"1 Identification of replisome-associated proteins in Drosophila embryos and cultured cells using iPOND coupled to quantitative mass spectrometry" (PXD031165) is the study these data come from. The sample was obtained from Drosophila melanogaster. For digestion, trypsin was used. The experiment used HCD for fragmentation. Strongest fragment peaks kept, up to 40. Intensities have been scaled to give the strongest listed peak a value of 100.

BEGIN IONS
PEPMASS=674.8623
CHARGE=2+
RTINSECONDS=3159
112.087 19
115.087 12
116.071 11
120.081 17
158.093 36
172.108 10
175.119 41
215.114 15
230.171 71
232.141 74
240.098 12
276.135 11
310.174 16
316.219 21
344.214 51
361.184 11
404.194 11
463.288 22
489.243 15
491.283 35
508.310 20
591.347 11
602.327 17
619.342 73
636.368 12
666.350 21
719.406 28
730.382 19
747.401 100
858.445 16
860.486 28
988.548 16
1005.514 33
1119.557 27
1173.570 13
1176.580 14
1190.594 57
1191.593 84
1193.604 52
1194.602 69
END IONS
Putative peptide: (+229.16)-NFQQIQEGR (99%)
Matched intensity: 67% | Cleavages seen: 8 of 8 | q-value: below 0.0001
Identified fragments: 175.119 y1 +R, 232.141 y2 +G, 361.184 y3 +E, 489.243 y4 +Q, 602.327 y5 +I, 730.382 y6 +Q, 858.445 y7 +Q, 1005.514 y8 +F, 344.214 b1 +(+229.16)-N, 491.283 b2 +F, 619.342 b3 +Q, 747.401 b4 +Q, 860.486 b5 +I, 988.548 b6 +Q, 158.093 y1-NH3, 215.114 y2-NH3, 316.219 a1, 463.288 a2, 591.347 a3, 719.406 a4, 666.350 parent-NH3^2, 276.135 internal FQ, 404.194 internal FQQ, 112.087 imm R-NH3, 120.081 imm F, 230.171 whole tag